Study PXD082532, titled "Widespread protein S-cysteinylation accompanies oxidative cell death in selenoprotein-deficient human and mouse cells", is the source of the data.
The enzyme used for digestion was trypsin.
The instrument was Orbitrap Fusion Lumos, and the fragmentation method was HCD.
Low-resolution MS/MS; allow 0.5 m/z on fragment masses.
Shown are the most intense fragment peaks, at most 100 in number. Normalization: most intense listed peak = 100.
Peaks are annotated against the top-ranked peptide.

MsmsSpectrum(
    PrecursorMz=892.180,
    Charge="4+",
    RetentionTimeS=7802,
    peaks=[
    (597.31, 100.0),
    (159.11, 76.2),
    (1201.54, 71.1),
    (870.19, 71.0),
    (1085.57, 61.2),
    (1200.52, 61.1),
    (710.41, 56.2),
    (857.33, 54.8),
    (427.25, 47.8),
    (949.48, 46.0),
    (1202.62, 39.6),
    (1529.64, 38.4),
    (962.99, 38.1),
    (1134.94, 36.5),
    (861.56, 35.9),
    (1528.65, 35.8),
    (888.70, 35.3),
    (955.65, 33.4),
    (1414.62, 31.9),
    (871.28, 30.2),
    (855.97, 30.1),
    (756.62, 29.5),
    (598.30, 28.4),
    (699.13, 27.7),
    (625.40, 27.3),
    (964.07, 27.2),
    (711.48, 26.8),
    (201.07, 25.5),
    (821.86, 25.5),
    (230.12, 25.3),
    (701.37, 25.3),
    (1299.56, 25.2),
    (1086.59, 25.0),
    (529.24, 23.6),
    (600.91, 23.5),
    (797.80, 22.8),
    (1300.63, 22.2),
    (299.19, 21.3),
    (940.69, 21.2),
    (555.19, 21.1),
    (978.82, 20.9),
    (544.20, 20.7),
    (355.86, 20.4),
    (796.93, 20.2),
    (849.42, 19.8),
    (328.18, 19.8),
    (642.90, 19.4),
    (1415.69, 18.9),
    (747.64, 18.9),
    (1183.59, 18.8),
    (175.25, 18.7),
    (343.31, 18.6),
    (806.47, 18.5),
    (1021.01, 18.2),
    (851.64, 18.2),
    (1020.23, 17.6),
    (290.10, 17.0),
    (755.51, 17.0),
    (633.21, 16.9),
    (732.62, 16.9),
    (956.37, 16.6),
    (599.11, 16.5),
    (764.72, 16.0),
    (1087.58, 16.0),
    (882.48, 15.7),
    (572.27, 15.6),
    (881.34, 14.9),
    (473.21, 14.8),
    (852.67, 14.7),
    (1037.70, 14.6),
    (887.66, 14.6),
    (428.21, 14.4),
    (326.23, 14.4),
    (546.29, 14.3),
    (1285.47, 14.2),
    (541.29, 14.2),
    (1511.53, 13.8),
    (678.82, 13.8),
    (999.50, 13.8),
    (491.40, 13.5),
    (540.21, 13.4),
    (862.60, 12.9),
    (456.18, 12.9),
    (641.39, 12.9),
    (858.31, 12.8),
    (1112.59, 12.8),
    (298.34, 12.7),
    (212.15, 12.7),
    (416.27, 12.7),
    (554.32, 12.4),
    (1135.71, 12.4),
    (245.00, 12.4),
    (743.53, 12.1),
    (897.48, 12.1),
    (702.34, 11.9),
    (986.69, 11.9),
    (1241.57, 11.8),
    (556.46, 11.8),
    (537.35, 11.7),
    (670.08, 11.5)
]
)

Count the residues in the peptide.
Residues: 29.

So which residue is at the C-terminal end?
Arginine, R.

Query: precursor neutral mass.
The value is 3564.691 Da, the product of (m/z − 1.00728) and 4.

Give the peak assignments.
175.25 y1 +R
290.10 y2 +D
427.25 y3 +H
540.21 y4 +L
597.31 y5 +G
299.19 y5++
710.41 y6 +L
355.86 y6++
857.33 y7 +F
1200.52 y9 +DC(+125.05)
600.91 y9++
1299.56 y10 +V
1414.62 y11 +D
1528.65 y12 +N
473.21 b4
572.27 b5 +V
701.37 b6 +E
897.48 b8 +PV
1112.59 b10 +TN
625.40 b11++ +H
755.51 b13++ +FI
870.19 b15++ +TQ
962.99 b16++ +W
1241.57 b21++
456.18 b4-NH3
796.93 b14-H2O++
1085.57 y8 or y17++
1183.59 b20++ or y9-NH3
159.11 imm. W
428.21 y3 13C
598.30 y5 13C
702.34 b6 13C
711.48 y6 13C
858.31 y7 13C
1300.63 y10 13C
1415.69 y11 13C
1529.64 y12 13C

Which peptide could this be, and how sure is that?
FPNNVEPVTNHFITQWLNDVDC(+125.05)FLGLHDR (firm)

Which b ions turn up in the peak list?
b4, b5, b6, b8, b10, b11, b13, b15, b16 and b21.

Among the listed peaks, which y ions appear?
y1, y2, y3, y4, y5, y6, y7, y9, y10, y11 and y12.

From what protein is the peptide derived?
Importin-7 (IPO7, O95373, Homo sapiens), residues 806 to 834; the same sequence is also encoded elsewhere (other genes: 1).

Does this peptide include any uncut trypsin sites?
None were missed.